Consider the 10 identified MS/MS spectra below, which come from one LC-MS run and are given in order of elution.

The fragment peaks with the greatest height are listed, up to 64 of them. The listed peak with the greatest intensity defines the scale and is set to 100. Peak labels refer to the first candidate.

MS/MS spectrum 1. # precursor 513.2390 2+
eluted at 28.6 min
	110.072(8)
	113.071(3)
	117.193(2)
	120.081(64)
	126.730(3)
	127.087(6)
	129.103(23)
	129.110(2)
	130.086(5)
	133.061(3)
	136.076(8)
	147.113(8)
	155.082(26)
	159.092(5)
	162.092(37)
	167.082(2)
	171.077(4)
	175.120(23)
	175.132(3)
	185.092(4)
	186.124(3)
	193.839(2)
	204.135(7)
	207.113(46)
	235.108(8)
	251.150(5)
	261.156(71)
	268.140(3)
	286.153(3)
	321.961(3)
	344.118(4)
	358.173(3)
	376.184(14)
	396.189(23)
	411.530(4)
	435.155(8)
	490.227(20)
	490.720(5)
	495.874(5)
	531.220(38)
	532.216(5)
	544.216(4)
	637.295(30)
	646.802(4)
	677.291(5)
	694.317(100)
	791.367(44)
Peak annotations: immonium F 120.081, int PG-CO 127.087, y1-H2O 129.103, y1-NH3 130.086, y1 147.113, int PG 155.082, int SP-H2O 167.082, int SP 185.092, y2-H2O 186.124, y2 204.135, a2 207.113, b2 235.108, y3 261.156, int NDGG 344.118, y4-H2O 358.173, y4 376.184, y8^2 396.189, y5 490.227, int PGFND 531.220, y6 637.295, y7-NH3 677.291, y7 694.317, y8 791.367
Proposed peptide: FSPGFNDGGK, 99%
Elemental formula: C46H64N12O15
Matched intensity: 78%
Order not fixed by the main ion series: F1-S2

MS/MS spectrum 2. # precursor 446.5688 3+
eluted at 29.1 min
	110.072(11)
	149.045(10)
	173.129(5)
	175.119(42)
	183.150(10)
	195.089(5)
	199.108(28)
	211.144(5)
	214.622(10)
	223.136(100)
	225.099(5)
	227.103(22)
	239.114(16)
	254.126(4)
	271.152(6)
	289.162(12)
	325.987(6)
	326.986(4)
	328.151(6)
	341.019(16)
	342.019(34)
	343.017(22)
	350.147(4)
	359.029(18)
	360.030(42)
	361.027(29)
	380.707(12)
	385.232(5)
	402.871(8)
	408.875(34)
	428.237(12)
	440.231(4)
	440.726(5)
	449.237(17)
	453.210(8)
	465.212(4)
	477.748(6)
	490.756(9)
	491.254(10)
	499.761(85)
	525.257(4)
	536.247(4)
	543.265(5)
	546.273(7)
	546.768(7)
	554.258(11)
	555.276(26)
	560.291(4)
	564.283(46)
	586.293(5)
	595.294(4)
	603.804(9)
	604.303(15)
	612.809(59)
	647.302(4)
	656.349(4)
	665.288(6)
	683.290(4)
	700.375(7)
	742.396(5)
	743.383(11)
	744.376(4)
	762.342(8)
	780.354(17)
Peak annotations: immonium H 110.072, y1 175.119, a2 183.150, int PE-CO 199.108, b2 211.144, y3-NH3^2 214.622, y3^2 223.136, int HS 225.099, int PE 227.103, int TH 239.114, int NR 271.152, int PET 328.151, y6^2 380.707, y10^3 408.875, y3-NH3 428.237, y7-H2O^2 440.231, y7-NH3^2 440.726, y7^2 449.237, int HSLD 453.210, int PETH 465.212, y8-H2O^2 490.756, y8-H2O^2 M+1 491.254, y8^2 499.761, y4-NH3 543.265, y9-H2O^2 555.276, y4 560.291, y9^2 564.283, y10-H2O^2 603.804, y10^2 612.809, y5-NH3 656.349, y6-H2O 742.396, y6-NH3 743.383
Proposed peptide: LPETHSLDNRR, 99%
Elemental formula: C55H92N20O19
Matched intensity: 65%
Order not fixed by the main ion series: S6-L7, N9-R10

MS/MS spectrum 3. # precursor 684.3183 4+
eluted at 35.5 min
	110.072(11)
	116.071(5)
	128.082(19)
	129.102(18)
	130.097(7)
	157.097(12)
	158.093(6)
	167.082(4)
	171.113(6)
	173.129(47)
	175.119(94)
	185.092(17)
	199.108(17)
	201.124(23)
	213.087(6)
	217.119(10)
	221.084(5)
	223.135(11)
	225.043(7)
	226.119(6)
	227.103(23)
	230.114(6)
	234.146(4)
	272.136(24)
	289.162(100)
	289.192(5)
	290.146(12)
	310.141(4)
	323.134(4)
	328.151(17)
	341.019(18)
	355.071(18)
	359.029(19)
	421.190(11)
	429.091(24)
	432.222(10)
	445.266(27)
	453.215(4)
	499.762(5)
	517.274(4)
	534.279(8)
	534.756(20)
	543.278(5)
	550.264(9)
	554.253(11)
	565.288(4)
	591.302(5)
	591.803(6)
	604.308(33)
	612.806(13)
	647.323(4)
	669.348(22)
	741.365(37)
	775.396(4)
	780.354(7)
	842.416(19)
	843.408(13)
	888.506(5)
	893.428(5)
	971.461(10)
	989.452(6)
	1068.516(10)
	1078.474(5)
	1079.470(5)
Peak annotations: immonium H 110.072, y1-NH3 158.093, int LG 171.113, int LS-CO 173.129, y1 175.119, int PE-CO 199.108, int LS 201.124, int PE 227.103, y2-NH3 272.136, y2 289.162, int PET-H2O 310.141, int PET 328.151, y4 517.274, y9^2 534.756, y10^2 591.302, y10^2 M+1 591.803, y5 604.308, y6 741.365, y7 842.416, y8 971.461, y9 1068.516
Proposed peptide: VVLSC(+57.02)KSSC(+57.02)SLGC(+57.02)DLPETHSLDNR, 90%
Elemental formula: C110H184N34O41S3
Matched intensity: 55%
Order not fixed by the main ion series: V1-D14, L21-D22

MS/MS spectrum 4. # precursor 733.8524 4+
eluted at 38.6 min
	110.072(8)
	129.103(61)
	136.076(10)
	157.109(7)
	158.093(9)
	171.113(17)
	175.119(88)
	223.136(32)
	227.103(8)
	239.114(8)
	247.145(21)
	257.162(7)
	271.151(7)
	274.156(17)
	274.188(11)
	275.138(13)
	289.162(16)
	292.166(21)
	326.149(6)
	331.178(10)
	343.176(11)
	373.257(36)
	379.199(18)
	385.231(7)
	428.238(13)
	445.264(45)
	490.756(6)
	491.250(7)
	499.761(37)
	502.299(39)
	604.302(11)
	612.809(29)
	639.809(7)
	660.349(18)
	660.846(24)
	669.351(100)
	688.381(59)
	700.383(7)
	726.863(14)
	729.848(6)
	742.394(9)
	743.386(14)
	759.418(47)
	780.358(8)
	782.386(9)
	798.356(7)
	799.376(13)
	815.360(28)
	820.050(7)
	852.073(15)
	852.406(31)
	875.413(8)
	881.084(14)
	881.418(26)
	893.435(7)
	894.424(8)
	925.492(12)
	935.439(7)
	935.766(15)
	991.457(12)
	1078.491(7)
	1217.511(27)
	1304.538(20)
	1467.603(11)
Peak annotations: immonium H 110.072, y1-H2O 157.109, y1-NH3 158.093, y1 175.119, y3^2 223.136, int THS 326.149, y3-NH3 428.238, y3 445.264, y8-H2O^2 490.756, y8-NH3^2 491.250, y8^2 499.761, y10-NH3^2 604.302, y10^2 612.809, y11-H2O^2 660.349, y11-H2O^2 M+1 660.846, y11^2 669.351, y12^2 726.863, y6-H2O 742.394, y6-NH3 743.386, b14^2 798.356
Proposed peptide: (+42.01)-VVLSC(+57.02)KSSC(+57.02)SLGC(+57.02)DLPETHSLDNRR, 90%
Elemental formula: C118H198N38O43S3
Matched intensity: 39%
Order not fixed by the main ion series: V1-C13, P16-E17, T18-D22, N23-R24

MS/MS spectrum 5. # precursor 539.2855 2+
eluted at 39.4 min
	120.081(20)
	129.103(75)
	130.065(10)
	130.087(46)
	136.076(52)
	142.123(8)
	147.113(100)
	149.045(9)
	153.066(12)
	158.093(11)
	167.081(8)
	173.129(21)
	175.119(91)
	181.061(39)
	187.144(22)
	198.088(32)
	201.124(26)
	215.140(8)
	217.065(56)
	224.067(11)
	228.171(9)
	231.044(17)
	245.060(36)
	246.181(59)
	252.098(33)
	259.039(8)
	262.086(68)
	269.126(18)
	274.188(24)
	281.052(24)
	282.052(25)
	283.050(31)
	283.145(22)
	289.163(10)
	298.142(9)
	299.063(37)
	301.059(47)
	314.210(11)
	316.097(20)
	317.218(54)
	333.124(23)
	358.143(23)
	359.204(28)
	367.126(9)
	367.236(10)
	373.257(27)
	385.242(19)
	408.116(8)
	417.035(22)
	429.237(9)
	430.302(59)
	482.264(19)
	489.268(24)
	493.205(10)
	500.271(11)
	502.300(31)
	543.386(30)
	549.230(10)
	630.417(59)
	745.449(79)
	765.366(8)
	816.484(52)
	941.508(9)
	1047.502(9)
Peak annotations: y1-H2O 129.103, y1-NH3 130.087, y1 147.113, b2-CH4SO 198.088, y2-H2O 228.171, b2-NH3 245.060, y2 246.181, b2 262.086, b3-CH4SO 269.126, int SIL 314.210, b3-NH3 316.097, y3 317.218, b3 333.124, int SILA 385.242, int DSIL 429.237, y4 430.302, y5 543.386, y6 630.417, y7 745.449, y8 816.484
Proposed peptide: M(+15.99)NADSILAVK, 99%
Elemental formula: C45H80N12O16S
Matched intensity: 47%
Order not fixed by the main ion series: M1-N2

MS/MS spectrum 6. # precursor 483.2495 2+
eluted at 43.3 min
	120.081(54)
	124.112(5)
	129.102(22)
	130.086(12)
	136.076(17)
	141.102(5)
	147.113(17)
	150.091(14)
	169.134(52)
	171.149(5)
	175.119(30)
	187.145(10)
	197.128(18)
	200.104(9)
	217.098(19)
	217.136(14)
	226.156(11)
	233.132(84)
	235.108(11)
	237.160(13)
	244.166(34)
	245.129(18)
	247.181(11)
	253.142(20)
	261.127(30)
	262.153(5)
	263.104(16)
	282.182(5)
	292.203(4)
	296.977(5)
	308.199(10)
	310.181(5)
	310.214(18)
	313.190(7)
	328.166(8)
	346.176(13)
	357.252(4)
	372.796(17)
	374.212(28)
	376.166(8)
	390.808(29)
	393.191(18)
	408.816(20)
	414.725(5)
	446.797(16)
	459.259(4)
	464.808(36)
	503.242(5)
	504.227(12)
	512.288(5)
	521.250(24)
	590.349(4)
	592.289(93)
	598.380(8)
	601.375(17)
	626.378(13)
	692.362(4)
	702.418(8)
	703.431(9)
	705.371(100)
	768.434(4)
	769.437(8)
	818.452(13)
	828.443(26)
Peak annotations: y1 175.119, b2-CH4SO 197.128, int AQ 200.104, a2 233.132, b2 261.127, y2 262.153, b3-CH4SO 310.214, int LAQ 313.190, b3 374.212, y3-NH3 376.166, y3 393.191, y4-H2O 503.242, y4-NH3 504.227, y4 521.250, y5 592.289, y6 705.371, y7 818.452
Proposed peptide: M(+15.99)LLAQMSR, 99%
Elemental formula: C39H72N12O12S2
Matched intensity: 43%
Order not fixed by the main ion series: none

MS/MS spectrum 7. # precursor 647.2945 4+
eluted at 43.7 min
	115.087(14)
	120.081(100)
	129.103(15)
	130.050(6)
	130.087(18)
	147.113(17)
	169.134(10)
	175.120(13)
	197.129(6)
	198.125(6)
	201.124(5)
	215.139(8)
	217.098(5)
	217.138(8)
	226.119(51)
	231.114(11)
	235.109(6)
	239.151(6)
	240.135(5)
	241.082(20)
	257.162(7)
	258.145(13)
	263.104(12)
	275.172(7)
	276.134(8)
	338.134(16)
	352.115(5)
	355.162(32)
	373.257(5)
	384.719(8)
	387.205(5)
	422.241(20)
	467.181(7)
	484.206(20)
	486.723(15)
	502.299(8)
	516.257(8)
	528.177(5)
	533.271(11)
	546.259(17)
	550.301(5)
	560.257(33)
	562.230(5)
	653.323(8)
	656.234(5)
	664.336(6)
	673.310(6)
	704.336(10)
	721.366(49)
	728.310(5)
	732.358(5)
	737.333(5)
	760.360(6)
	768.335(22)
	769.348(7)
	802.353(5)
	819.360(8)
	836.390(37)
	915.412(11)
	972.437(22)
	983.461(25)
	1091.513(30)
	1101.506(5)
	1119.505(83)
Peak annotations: immonium F 120.081, y1-H2O 129.103, y1-NH3 130.087, y1 147.113, int PQ-CO 198.125, a2 217.138, int PQ 226.119, int DF-CO 235.109, y2-H2O 257.162, y2-NH3 258.145, int DF 263.104, y2 275.172, int QF 276.134, int PQE 355.162, y3 422.241, int PQEE 484.206, b8^2 486.723, b4 516.257, y4-NH3 533.271, y4 550.301, b9^2 560.257, b5 653.323, y5 664.336, y6-NH3 704.336, y6 721.366, b12^2 737.333, y7-NH3 819.360, y7 836.390, b7 915.412, b8 972.437, y8 983.461, a9 1091.513, b9 1119.505
Proposed peptide: LMDRHDFGFPQEEFDGNQFQK via the M+1 peak, 90%
Elemental formula: C115H161N31O36S
Matched intensity: 73%
Order not fixed by the main ion series: L1-R4, D6-F7, P10-E12

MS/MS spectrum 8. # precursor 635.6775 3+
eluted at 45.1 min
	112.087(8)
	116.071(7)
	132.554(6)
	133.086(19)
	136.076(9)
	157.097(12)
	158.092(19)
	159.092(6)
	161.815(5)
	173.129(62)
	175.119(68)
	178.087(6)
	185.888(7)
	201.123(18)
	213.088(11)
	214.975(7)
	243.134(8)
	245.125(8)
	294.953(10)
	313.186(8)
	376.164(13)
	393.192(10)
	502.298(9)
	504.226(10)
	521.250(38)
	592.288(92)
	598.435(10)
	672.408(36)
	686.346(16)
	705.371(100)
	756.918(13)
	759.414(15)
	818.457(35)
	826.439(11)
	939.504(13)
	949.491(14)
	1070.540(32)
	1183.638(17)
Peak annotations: immonium R-NH3 112.087, y1-NH3 158.092, a2 173.129, y1 175.119, b2 201.123, y2-NH3 245.125, int LAQ 313.186, y3-NH3 376.164, y3 393.192, y4-NH3 504.226, y4 521.250, y5 592.288, y6 705.371, b13^2 756.918, y7 818.457, b8-NH3 939.504, y8 949.491, b9-NH3 1070.540
Proposed peptide: SLDNRRTLMLLAQMSR, 99%
Elemental formula: C78H141N27O24S2
Matched intensity: 71%
Order not fixed by the main ion series: S1-L2, D3-L8, M14-S15

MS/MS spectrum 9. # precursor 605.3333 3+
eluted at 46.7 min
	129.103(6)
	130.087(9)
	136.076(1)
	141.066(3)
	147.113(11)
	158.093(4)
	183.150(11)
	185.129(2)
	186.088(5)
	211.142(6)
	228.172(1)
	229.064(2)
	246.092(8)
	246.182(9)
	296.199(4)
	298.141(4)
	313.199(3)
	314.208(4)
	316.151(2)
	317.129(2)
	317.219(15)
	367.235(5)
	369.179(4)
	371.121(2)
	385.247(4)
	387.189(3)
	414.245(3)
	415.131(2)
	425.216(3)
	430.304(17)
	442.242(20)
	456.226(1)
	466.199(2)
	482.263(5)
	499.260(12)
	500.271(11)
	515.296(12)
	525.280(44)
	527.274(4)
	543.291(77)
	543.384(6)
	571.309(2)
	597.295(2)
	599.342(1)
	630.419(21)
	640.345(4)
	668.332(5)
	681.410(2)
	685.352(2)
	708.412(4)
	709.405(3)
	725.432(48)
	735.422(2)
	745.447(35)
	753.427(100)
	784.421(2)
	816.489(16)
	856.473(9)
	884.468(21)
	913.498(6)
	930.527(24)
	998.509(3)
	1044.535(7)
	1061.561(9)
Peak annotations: y1-H2O 129.103, y1-NH3 130.087, y1 147.113, int NA-CO 158.093, int LA 185.129, int NA 186.088, y2-H2O 228.172, int MN 246.092, y2 246.182, int SIL-H2O 296.199, int DSI-H2O 298.141, b3 313.199, int SIL 314.208, int DSI 316.151, int MNA 317.129, y3 317.219, int SILA 385.247, int VGET 387.189, a4 414.245, b4-NH3 425.216, y4 430.304, b4 442.242, int PLMN 456.226, a5 515.296, b5-H2O 525.280, b5 543.291, y5 543.384, y6 630.419, b6 640.345, a7 725.432, b7-H2O 735.422, y7 745.447, b7 753.427, y8 816.489, a8 856.473, b8 884.468, y9-NH3 913.498, y9 930.527, b9 998.509, y10-NH3 1044.535, y10 1061.561
Proposed peptide: RVGETPLMNADSILAVK, 99%
Elemental formula: C78H136N22O25S
Matched intensity: 86%
Order not fixed by the main ion series: R1-G3

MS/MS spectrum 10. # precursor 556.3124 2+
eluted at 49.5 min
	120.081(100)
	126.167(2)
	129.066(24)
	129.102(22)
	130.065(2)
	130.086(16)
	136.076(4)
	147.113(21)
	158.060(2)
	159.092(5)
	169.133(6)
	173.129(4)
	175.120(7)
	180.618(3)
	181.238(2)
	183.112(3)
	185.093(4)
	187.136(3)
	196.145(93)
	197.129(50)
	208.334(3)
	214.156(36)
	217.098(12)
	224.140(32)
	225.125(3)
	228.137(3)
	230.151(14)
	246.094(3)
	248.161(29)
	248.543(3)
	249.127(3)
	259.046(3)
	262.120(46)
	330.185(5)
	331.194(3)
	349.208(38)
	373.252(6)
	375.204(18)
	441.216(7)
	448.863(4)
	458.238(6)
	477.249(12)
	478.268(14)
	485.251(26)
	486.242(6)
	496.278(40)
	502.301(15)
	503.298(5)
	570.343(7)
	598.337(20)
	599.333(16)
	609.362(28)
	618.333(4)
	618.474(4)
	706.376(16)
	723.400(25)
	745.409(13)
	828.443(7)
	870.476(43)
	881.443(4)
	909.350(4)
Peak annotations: immonium F 120.081, y1-H2O 129.102, y1-NH3 130.086, y1 147.113, a2 214.156, b2-H2O 224.140, b2-NH3 225.125, int NL 228.137, y2-H2O 230.151, y2 248.161, int FT 249.127, int FN 262.120, y3 349.208, int IFN 375.204, y4-H2O 478.268, b4-H2O 485.251, y4 496.278, b5-H2O 598.337, y5 609.362, y6-NH3 706.376, y6 723.400, b6-H2O 745.409, y7 870.476
Proposed peptide: QIFNLFTTK, 99%
Elemental formula: C53H82N12O14
Matched intensity: 63%
Order not fixed by the main ion series: Q1-I2

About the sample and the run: This sample is of Homo sapiens origin. Fragmentation used: HCD.